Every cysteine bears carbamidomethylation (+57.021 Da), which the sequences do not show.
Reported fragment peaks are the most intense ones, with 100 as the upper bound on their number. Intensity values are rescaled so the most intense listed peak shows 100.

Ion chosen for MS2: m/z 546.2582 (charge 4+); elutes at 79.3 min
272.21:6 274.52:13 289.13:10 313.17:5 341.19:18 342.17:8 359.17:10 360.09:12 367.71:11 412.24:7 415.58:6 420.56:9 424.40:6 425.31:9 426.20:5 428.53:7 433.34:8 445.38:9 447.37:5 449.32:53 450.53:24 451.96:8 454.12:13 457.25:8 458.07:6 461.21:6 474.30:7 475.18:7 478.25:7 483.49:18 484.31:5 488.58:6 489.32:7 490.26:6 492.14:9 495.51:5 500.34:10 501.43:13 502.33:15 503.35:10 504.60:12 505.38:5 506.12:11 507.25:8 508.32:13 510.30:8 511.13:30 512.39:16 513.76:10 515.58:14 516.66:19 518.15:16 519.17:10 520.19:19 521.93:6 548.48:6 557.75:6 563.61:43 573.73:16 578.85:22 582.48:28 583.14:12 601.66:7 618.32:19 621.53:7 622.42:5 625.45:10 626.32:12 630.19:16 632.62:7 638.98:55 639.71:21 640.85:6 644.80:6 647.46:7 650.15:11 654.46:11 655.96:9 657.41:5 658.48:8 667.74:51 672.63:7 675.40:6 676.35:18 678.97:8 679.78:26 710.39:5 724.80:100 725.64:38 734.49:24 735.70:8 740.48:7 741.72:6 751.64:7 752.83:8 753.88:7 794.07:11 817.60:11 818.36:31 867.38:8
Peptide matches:
- HGLDNYRGYSLGN[+0.9840]WVCAAK, 0.90
Modifications: deamidation on N13 | Monoisotopic mass: 2181.0062 Da | Cleavages seen: 8 of 18 | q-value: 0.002 | Taxon: Gallus gallus | Measured neutral mass: 2181.004 Da | Residues whose order the peaks leave open: H1-G8, Y9-S10, A17-K19
Interpreted peaks: 289.13 is y3; 449.32 is y4; 457.25 is b8++; 510.30 is y9++; 582.48 is b10++; 638.98 is b11++; 667.74 is b12++; 724.80 is b13++; 734.49 is y6; 818.36 is b14++

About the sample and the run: The sample analysed here came from Gallus gallus. Sample conditions: strain: Lohmann Tradition laying hens; material: egg vitelline membrane; time: 28 days storage; treatment: storage at 4 °C. Proteins were subjected to digestion with trypsin. Acquisition was done on LTQ Orbitrap Velos. MS2 resolution: low (0.5 m/z tolerance).